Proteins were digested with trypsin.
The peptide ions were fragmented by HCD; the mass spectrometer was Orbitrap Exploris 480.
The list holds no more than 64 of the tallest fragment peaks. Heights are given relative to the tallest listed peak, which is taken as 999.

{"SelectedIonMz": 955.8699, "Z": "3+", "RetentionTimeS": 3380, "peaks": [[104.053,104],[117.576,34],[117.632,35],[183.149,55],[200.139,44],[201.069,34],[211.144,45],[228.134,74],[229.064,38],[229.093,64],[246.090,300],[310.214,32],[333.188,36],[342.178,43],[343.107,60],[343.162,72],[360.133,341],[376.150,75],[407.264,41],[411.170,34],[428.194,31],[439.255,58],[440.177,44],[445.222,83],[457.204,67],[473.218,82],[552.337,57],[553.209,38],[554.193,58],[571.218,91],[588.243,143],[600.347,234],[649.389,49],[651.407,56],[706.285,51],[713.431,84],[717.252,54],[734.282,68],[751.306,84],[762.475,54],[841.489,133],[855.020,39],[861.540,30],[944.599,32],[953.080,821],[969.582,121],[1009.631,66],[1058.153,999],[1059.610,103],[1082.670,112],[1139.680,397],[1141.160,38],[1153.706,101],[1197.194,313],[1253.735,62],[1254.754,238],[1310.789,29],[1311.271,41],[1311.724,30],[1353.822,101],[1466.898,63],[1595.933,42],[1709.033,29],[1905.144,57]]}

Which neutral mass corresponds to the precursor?
2864.588 Da [(m/z − 1.00728) × 3].

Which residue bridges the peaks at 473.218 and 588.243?
The separation is 115.025, consistent with aspartate (D) at residue mass 115.027.

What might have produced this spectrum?
MNNLDYPIPVLELVTALKQLPGIGTR, confident, 99%

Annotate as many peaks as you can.
- 333.188: y3
- 600.347: y6
- 713.431: y7
- 841.489: y8
- 969.582: y9
- 1082.670: y10
- 1153.706: y11
- 1254.754: y12
- 1353.822: y13
- 1466.898: y14
- 1709.033: y16
- 855.020: y16^2+
- 1905.144: y18
- 953.080: y18^2+
- 1009.631: y19^2+
- 1058.153: y20^2+
- 1139.680: y21^2+
- 1197.194: y22^2+
- 1253.735: y23^2+
- 246.090: b2
- 360.133: b3
- 473.218: b4
- 588.243: b5
- 751.306: b6
- 229.064: b2-17
- 343.107: b3-17
- 571.218: b5-17
- 734.282: b6-17
- 445.222: a4
- 183.149: int. PI-28
- 200.139: int. NL-28
- 211.144: int. PI
- 228.134: int. NL
- 229.093: int. NN
- 310.214: int. IPV
- 342.178: int. NNL
- 343.162: int. NLD
- 376.150: int. DYP
- 407.264: int. PIPV
- 439.255: int. PVLE
- 457.204: int. NNLD
- 552.337: int. PVLEL
- 649.389: int. PIPVLE
- 651.407: int. PVLELV
- 104.053: imm. M

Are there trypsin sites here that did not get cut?
Missed cleavages: 1; C-terminal to K18.